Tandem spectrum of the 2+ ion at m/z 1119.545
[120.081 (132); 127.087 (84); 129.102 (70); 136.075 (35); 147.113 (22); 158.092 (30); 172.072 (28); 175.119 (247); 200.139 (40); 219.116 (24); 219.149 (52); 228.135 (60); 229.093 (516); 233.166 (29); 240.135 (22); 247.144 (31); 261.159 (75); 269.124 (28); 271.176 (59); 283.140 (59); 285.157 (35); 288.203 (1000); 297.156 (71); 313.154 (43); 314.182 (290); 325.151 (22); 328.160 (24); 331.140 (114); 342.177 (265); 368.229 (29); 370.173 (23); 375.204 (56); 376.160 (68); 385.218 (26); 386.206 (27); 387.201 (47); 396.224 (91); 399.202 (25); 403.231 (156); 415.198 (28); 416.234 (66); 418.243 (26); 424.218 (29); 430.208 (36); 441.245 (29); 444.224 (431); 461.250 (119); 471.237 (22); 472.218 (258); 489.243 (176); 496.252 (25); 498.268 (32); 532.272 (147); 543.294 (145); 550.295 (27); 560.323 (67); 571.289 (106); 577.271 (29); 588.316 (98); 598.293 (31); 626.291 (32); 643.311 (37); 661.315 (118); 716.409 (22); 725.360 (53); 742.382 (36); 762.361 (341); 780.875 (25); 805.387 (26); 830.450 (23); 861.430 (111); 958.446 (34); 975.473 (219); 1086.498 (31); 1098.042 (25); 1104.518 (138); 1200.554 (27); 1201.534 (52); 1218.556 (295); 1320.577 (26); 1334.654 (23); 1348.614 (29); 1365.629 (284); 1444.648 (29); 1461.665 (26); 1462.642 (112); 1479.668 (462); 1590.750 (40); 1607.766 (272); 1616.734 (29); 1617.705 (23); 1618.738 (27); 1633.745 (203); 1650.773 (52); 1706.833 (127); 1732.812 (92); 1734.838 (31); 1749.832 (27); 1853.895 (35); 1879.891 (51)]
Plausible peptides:
- GGNLFVK[+43.0058]NFNENVTEEDLR (confidence 0.90)
Mods: carbamylation on K7; Chemical formula: C96H148N28O34; Matched intensity: 73%; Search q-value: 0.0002; Order not fixed by the main ion series: G1-N3
Peak annotations:
- 288.203: y2
- 229.093: b3
- 1479.668: y12
- 762.361: y6
- 1218.556: y10
- 314.182: a4
- 1365.629: y11
- 342.177: b4
- 472.218: b5-NH3
- 175.119: y1
- 975.473: y8
- 1633.745: y13-NH3
- 489.243: b5
- 403.231: y3
- 532.272: y4
- 1104.518: y9
- 120.081: F immonium
- 461.250: a5
- 661.315: y5
- 1462.642: y12-NH3
- 861.430: y7
- 571.289: b6-NH3
- 588.316: b6
- 1732.812: y14-NH3
- 261.159: internal-LF
- 376.160: internal-NFN
- 560.323: a6
- 228.135: internal-NL
- 271.176: y2-NH3
- 375.204: internal-NLF
- 1650.773: y13
- 1201.534: y10-NH3
- 219.149: internal-FV-CO
- 1879.891: y15-NH3
- 200.139: internal-NL-CO
- 742.382: b7-NH3
- 285.157: internal-GNL
- 958.446: y8-NH3
- 1086.498: y9-H2O
- 247.144: internal-FV
- 158.092: y1-NH3
- 233.166: internal-LF-CO
- 172.072: internal-GN
- 1200.554: y10-H2O
- 1749.832: y14
- 386.206: y3-NH3
- 1461.665: y12-H2O
- 418.243: internal-FVK[+43.0058]
- 385.218: y3-H2O
- 780.875: b14-NH3^2
- 471.237: b5-H2O
- 325.151: b4-NH3

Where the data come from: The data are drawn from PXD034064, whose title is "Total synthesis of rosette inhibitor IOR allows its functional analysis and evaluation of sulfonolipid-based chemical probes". Enzymatic digestion was performed using trypsin.